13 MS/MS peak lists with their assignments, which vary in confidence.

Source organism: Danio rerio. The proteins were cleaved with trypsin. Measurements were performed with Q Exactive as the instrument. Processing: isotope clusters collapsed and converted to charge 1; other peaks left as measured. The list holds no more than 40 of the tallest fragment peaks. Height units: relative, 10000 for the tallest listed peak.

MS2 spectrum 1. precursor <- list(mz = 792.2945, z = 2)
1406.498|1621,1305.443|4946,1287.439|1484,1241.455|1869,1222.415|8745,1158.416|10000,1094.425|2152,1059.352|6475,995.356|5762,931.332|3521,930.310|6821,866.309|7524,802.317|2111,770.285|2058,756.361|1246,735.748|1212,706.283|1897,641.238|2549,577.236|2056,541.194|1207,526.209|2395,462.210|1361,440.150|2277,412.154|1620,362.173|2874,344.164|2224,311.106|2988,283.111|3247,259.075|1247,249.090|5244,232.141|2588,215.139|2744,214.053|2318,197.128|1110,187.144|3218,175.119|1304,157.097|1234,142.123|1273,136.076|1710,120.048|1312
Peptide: ITM(+15.99)YEC(+57.02)EDMM(+31.99)GR (toss-up); ITM(+15.99)YEC(+57.02)EDM(+31.99)MGR (toss-up)
The fragments leave the site open.
From protein: Beta-crystallin A2 (cryba2a, Q6IQU2); Residues: 108-119
Labelled peaks (first sequence):
136.076	Y immonium
175.119	y_1
187.144	a_2
197.128	b_2-H2O
215.139	b_2
232.141	y_2
249.090	internal TM(+15.99)
283.111	internal M(+15.99)Y-CO
311.106	internal M(+15.99)Y
344.164	b_3-H2O
362.173	b_3
412.154	internal TM(+15.99)Y
440.150	internal M(+15.99)YE
526.209	y_4
541.194	internal TM(+15.99)YE
641.238	y_5
735.748	y_11++
770.285	y_6
930.310	y_7
1059.352	y_8
1222.415	y_9
1406.498	y_11-CH4SO

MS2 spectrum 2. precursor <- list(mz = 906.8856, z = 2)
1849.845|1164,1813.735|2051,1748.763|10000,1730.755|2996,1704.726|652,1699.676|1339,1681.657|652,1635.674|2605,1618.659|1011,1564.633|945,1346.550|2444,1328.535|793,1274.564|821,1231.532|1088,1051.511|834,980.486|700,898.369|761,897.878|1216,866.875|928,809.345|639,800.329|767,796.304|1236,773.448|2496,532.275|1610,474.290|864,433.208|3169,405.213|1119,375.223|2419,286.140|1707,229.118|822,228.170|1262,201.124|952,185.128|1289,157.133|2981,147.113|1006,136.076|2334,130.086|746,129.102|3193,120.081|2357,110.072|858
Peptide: no peptide assigned

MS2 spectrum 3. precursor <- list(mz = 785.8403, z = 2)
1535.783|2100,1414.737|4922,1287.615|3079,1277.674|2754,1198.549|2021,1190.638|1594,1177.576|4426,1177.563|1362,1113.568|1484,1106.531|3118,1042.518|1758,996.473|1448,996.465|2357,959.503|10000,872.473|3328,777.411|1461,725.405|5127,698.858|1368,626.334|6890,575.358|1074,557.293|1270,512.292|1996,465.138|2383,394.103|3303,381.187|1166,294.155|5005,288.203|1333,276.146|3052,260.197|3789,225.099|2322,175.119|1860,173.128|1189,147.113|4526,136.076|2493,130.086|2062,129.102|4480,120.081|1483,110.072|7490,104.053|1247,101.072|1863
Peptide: NC(+47.98)QAM(+15.99)SFVNSHLR (very likely)
Mods: trioxidation on C2 and oxidation on M5; Chemical formula: C62H99N21O23S2; Theoretical neutral mass: 1569.6664 Da; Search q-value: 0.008; From protein: Apolipoprotein Bb, tandem duplicate 1 isoform X1 (apobb.1, A0A8M2B7H0); Residues: 567-579; Stretches of unproven order: N1-Q3, S10-H11
Labelled peaks:
101.072	Q immonium
104.053	M immonium
110.072	H immonium
120.081	F immonium
175.119	y_1
225.099	internal SH
288.203	y_2
394.103	b_3
465.138	b_4
512.292	y_4
626.334	y_5
725.405	y_6
872.473	y_7
959.503	y_8
1106.531	y_9
1177.576	y_10
1287.615	y_11-H2O

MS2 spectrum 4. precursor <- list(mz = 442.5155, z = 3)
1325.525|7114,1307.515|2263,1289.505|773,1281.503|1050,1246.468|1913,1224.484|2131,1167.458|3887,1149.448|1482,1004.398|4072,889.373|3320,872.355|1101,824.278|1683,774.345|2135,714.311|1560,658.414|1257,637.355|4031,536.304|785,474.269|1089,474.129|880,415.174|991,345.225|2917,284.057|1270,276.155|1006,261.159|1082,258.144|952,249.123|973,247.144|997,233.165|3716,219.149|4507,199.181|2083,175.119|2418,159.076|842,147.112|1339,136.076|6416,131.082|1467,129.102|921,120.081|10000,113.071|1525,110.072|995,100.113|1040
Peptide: GTYDDYVEGLR + a calcium ion in place of two protons (+37.947 Da) (site open) (very likely)
From protein: Fast skeletal muscle myosin light polypeptide 3 (mylz3, Q9I8U7); Residues: 84-94
Labelled peaks:
131.082	a_2
136.076	Y immonium
159.076	b_2
175.119	y_1
345.225	y_3
474.269	y_4
889.373	y_7
1004.398	y_8
1149.448	y_9-H2O
1167.458	y_9
1325.525	precursor

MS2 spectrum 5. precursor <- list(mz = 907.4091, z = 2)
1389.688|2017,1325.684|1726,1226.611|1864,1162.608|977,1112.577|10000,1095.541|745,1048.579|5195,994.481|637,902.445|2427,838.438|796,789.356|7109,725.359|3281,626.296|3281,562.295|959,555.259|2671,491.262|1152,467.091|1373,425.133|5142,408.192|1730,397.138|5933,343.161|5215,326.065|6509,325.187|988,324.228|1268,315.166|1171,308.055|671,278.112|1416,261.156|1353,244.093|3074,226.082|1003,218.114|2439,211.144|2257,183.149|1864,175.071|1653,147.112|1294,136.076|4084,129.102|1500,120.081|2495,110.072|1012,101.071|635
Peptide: SSC(+47.98)VYNPLIYAFM(+15.99)NK (very likely)
Mods: trioxidation on C3 and oxidation on M13; Chemical formula: C80H120N18O26S2; Theoretical neutral mass: 1812.8063 Da; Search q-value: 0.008; From protein: Opsin-1, short-wave-sensitive 1 (opn1sw1, Q9W6A9); Residues: 290-304; Stretches of unproven order: P7-L8
Labelled peaks:
120.081	F immonium
129.102	y_1-H2O
136.076	Y immonium
147.112	y_1
175.071	b_2
183.149	internal PL-CO
211.144	internal PL
261.156	y_2
278.112	internal YN
308.055	b_3-H2O
324.228	internal PLI
325.187	internal NPL
326.065	b_3
397.138	a_4
408.192	y_3
425.133	b_4
491.262	y_4-CH4SO
555.259	y_4
562.295	y_5-CH4SO
626.296	y_5
725.359	y_6-CH4SO
789.356	y_6
902.445	y_7
1048.579	y_9-CH4SO
1095.541	y_9-NH3
1112.577	y_9
1226.611	y_10
1325.684	y_11-CH4SO
1389.688	y_11

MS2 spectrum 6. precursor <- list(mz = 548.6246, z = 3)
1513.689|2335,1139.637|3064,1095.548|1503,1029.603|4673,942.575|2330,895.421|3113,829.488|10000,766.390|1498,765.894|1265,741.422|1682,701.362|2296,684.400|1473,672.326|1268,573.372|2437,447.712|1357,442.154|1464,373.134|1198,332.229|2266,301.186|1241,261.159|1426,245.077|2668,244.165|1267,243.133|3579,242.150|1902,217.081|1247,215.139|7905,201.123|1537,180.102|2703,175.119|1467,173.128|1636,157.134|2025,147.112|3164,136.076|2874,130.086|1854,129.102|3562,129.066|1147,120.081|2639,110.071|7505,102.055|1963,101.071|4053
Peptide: IEDEQSLGAQLQK(+57.02)K (very likely)
Mods: carbamidomethylation on K13; Chemical formula: C69H118N20O26; Theoretical neutral mass: 1642.8526 Da; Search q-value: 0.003; Stretches of unproven order: D3-Q5, G8-Q10, L11-Q12
Labelled peaks:
101.071	Q immonium
102.055	E immonium
129.066	internal GA
129.102	y_1-H2O
130.086	y_1-NH3
147.112	y_1
173.128	internal SL-CO
201.123	internal SL
215.139	a_2
217.081	internal ED-CO
242.150	internal QL
243.133	b_2
245.077	internal ED
332.229	y_2
373.134	internal DEQ
573.372	y_4
684.400	y_5-NH3
765.894	y_13++
766.390	y_13++ isotope
829.488	y_7
942.575	y_8
1029.603	y_9

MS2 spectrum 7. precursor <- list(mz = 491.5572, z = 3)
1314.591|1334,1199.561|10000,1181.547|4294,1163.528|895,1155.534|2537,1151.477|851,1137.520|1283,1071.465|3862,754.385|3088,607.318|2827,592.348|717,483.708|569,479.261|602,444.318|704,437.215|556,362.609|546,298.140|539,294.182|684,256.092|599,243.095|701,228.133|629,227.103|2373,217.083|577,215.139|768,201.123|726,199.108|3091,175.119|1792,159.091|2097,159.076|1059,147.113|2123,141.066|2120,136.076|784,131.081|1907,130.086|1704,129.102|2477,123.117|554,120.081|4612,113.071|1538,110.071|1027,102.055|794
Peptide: GTDPEETILNAFK plus a calcium ion in place of two protons (+37.947 Da), site not determined (very likely)
From protein: Myosin regulatory light chain 10 (myl10, Q567X8); Residues: 91-103
Labelled peaks:
102.055	E immonium
120.081	F immonium
129.102	y_1-H2O
130.086	y_1-NH3
131.081	a_2
141.066	b_2-H2O
147.113	y_1
159.076	b_2
215.139	internal TI
217.083	internal TD
228.133	internal LN
256.092	b_3-H2O
294.182	y_2
479.261	y_4
592.348	y_5
1181.547	y_10-H2O
1199.561	y_10
1314.591	y_11

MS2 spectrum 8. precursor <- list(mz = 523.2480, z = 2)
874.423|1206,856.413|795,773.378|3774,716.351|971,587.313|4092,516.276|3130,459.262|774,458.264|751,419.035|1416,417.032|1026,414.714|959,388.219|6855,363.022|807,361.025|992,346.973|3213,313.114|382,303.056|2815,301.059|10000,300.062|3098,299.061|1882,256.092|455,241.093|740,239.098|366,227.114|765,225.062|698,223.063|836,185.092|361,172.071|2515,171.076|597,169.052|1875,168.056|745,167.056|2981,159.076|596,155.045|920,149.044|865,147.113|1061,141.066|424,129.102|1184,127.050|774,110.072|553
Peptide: GNTGEAGAP(+15.99)GAK (likely)
Labelled peaks:
129.102	y_1-H2O
147.113	y_1
155.045	b_2-NH3
172.071	b_2
256.092	b_3-NH3
313.114	b_4-NH3
388.219	y_4
516.276	y_6
587.313	y_7
716.351	y_8
773.378	y_9
856.413	y_10-H2O
874.423	y_10

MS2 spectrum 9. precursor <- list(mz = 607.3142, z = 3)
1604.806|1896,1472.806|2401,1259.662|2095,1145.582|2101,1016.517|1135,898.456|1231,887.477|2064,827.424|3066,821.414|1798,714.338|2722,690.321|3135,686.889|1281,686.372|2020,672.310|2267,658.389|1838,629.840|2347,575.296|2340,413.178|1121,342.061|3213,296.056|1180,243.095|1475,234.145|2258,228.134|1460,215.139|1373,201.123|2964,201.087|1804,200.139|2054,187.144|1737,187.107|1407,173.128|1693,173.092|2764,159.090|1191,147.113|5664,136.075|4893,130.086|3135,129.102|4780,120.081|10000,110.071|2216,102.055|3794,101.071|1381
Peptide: DARM(+15.99)ISLEEELQQIK with an M+1 precursor (very likely)
Mods: oxidation on M4; Chemical formula: C76H131N21O28S; Theoretical neutral mass: 1817.9193 Da; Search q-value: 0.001; From protein: Ribosome-binding protein 1b isoform X1 (rrbp1b, A0AC58IEV4); Residues: 647-661; Stretches of unproven order: D1-S6, E9-I14
Labelled peaks:
101.071	Q immonium
102.055	E immonium
129.102	y_1-H2O
130.086	y_1-NH3
147.113	y_1
672.310	b_6-H2O
690.321	b_6
887.477	y_7
1016.517	y_8

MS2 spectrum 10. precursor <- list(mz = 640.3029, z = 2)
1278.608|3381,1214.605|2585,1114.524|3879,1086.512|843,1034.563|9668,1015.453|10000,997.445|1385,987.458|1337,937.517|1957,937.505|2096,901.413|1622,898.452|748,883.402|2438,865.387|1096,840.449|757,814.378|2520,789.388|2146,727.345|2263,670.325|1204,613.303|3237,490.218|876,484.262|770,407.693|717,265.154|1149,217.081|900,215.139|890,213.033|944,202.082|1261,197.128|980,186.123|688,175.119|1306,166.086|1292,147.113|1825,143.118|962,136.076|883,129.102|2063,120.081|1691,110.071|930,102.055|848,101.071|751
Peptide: RQQAEGGSSNVF (near certain)
Mods: none; Chemical formula: C52H82N18O20; Theoretical neutral mass: 1278.5953 Da; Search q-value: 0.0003; From protein: Myosin regulatory light chain 2, skeletal muscle isoform B (mylpfb, Q66I73); Residues: 9-20; Peptide ends: one end was not made by the enzyme; Stretches of unproven order: R1-A4
Labelled peaks:
101.071	Q immonium
102.055	E immonium
120.081	F immonium
166.086	y_1
202.082	internal SN
265.154	y_2
407.693	b_8++
484.262	b_4
613.303	b_5
670.325	b_6
727.345	b_7
814.378	b_8
883.402	b_9-H2O
901.413	b_9
987.458	a_10
997.445	b_10-H2O
1015.453	b_10
1114.524	b_11

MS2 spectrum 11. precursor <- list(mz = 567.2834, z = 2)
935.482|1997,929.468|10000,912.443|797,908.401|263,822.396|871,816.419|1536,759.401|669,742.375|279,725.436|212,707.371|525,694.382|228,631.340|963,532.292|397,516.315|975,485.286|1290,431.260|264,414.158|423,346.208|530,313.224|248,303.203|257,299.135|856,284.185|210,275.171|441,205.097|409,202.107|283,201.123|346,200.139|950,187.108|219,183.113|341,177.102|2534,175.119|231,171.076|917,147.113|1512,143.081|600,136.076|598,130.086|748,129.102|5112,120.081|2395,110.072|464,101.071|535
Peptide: GFP(+15.99)GQDGLAGAK (very likely)
Mods: oxidation on P3; Chemical formula: C49H76N14O17; Theoretical neutral mass: 1132.5513 Da; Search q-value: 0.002; From protein: Collagen type II, alpha 1 (col2a1a, Q2LDA1); Residues: 520-531; Stretches of unproven order: G1-F2, G7-L8, G10-A11
Labelled peaks:
101.071	Q immonium
120.081	F immonium
129.102	y_1-H2O
130.086	y_1-NH3
143.081	internal P(+15.99)G-CO
147.113	y_1
171.076	internal P(+15.99)G
177.102	a_2
200.139	y_2-H2O
201.123	y_2-NH3
205.097	b_2
275.171	y_3
299.135	internal P(+15.99)GQ
346.208	y_4
516.315	y_6
631.340	y_7
742.375	y_8-NH3
759.401	y_8
816.419	y_9
912.443	y_10-NH3
929.468	y_10

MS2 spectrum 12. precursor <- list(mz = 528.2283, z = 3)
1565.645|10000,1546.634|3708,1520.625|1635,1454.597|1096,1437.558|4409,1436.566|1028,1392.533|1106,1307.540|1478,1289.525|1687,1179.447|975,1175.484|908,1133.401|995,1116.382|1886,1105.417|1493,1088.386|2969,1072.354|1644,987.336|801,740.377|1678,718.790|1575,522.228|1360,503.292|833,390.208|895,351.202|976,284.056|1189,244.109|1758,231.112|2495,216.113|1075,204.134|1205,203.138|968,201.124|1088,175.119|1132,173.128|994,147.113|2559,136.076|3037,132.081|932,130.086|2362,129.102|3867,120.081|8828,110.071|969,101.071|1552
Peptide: QFNAC(+57.02)IMETVFGK and a calcium ion in place of two protons (+37.947 Da), position not fixed by the fragments (very likely)
From protein: Opsin-1, short-wave-sensitive 1 (opn1sw1, Q9W6A9); Residues: 305-317
Labelled peaks:
101.071	a_1
120.081	F immonium
129.102	y_1-H2O
130.086	y_1-NH3
147.113	y_1
173.128	internal TV-CO
201.124	internal TV
204.134	y_2
351.202	y_3
522.228	precursor-H2O+++
1105.417	a_9
1116.382	b_9-NH3
1133.401	b_9
1175.484	y_10-H2O
1289.525	y_11-H2O
1307.540	y_11
1436.566	b_12
1454.597	y_12

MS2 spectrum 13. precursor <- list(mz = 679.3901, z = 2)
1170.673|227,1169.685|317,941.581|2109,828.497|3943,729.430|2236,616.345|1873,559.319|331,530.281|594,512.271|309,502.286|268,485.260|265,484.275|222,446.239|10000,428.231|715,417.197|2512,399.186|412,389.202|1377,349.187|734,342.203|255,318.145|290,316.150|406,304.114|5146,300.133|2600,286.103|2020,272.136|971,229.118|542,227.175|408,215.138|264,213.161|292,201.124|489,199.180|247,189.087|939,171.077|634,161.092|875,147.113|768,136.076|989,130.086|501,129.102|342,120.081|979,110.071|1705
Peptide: TSDLIVLGLPW(+15.99)K (likely)
Labelled peaks:
129.102	y_1-H2O
130.086	y_1-NH3
147.113	y_1
161.092	a_2
171.077	b_2-H2O
189.087	b_2
199.180	internal LI-CO
201.124	internal DL-CO
213.161	internal IV
227.175	internal LI
229.118	internal DL
286.103	b_3-H2O
300.133	internal PW(+15.99)
304.114	b_3
316.150	internal SDL
342.203	internal DLI
349.187	y_2
389.202	a_4
399.186	b_4-H2O
417.197	b_4
428.231	y_3-H2O
446.239	y_3
502.286	a_5
512.271	b_5-H2O
530.281	b_5
559.319	y_4
616.345	y_5
729.430	y_6
828.497	y_7
941.581	y_8
1169.685	y_10